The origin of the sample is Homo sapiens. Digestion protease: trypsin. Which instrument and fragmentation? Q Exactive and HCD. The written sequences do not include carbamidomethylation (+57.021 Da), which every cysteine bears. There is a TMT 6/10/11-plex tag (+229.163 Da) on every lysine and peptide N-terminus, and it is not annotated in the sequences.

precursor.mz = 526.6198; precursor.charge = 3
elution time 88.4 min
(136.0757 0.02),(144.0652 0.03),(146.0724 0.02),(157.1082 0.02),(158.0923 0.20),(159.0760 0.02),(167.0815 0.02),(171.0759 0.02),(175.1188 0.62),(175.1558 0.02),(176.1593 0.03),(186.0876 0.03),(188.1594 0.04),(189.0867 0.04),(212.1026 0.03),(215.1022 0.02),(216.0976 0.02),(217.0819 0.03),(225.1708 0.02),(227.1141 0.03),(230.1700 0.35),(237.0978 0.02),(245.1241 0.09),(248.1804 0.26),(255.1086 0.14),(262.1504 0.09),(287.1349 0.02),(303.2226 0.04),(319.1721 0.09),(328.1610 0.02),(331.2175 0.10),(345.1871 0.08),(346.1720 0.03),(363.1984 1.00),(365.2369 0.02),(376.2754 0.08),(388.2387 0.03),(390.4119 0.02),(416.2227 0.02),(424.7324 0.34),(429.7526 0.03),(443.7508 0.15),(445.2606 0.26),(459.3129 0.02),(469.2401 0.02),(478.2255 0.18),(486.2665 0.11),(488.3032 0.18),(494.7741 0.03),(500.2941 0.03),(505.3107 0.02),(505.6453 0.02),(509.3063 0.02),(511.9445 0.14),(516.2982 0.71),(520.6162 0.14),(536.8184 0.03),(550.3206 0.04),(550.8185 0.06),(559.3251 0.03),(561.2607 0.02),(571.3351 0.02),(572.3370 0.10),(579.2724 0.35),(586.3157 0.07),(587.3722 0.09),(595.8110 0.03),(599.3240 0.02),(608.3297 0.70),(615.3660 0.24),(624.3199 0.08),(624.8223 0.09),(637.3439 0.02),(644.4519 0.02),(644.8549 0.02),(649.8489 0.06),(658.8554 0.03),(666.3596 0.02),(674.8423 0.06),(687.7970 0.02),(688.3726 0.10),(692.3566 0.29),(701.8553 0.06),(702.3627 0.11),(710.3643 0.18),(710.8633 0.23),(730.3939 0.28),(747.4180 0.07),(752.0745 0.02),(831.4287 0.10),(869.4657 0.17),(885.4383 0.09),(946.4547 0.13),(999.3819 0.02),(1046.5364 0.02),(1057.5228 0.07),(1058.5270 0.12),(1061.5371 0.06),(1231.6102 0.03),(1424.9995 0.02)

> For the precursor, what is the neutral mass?
1576.838 Da. Working: subtract the proton mass 1.00728 from the m/z, then multiply by 3.

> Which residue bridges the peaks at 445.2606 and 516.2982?
The separation is 71.0376, consistent with alanine (A) at residue mass 71.0371.

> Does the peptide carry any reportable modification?
None to report.

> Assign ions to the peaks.
y1-H2O 157.1082 | y1-NH3 158.0923 | int TS-H2O 171.0759 | y1 175.1188 | int GGA 186.0876 | int TS 189.0867 | int VD 215.1022 | int TD 217.0819 | tag ion 230.1700 | y2-NH3 245.1241 | y2 262.1504 | a1 303.2226 | b1 331.2175 | y3-H2O 345.1871 | y3-NH3 346.1720 | y3 363.1984 | b2 388.2387 | y7-NH3++ 416.2227 | y7++ 424.7324 | b7++ 443.7508 | b3 445.2606 | y4 478.2255 | int DRLT 486.2665 | a4 488.3032 | b8++ 500.2941 | b4 516.2982 | precursor-H2O+++ 520.6162 | b9++ 550.8185 | y5-H2O 561.2607 | y5 579.2724 | a5 587.3722 | y11++ 595.8110 | b10-H2O++ 599.3240 | b10++ 608.3297 | b5 615.3660 | y12++ 624.3199 | y12++ isotope 624.8223 | b11-H2O++ 649.8489 | b11++ 658.8554 | y6 692.3566 | b12++ 702.3627 | b6 730.3939 | y7-NH3 831.4287 | b7-NH3 869.4657 | y8-NH3 946.4547

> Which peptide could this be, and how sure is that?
{"TGGAVDRLTDTSR": 0.99}